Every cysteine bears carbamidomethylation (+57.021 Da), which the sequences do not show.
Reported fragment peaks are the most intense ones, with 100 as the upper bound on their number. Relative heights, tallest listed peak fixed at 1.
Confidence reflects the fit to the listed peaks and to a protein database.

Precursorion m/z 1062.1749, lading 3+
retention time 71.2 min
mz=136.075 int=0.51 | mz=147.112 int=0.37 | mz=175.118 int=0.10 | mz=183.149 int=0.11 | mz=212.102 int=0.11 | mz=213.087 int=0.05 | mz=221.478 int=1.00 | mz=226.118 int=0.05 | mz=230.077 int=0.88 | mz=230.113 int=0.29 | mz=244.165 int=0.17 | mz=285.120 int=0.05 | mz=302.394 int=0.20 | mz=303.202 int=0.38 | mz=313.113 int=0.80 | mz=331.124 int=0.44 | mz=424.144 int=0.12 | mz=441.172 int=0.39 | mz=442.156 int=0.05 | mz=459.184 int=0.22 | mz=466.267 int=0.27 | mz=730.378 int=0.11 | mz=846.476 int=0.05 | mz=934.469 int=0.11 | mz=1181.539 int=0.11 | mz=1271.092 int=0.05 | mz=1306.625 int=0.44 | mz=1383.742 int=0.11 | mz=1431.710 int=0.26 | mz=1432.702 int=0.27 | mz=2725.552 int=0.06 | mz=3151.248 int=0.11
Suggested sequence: N[+0.9840]NTQIASGVTETTYRDPDLATGFYTYGVK isolated at M+1, 0.90
Mods: deamidation on N1 | Share of listed intensity explained: 72% | Measured neutral mass: 3183.503 Da (M+1 peak)
Ions assigned: [(136.075, "imm. Y"), (147.112, "y1+"), (212.102, "internal TQ-H2O"), (213.087, "internal DP"), (230.077, "b2+"), (230.113, "internal TQ"), (303.202, "y3+"), (313.113, "b3-H2O+"), (331.124, "b3+"), (441.172, "b4-H2O+"), (442.156, "b4-NH3+"), (459.184, "b4+"), (466.267, "y4+"), (730.378, "y6+"), (934.469, "y8+"), (1306.625, "y24++"), (1431.710, "y13+"), (1432.702, "y13+ isotope")]

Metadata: Enzymatic digestion was performed using trypsin. MS/MS acquired on Q Exactive.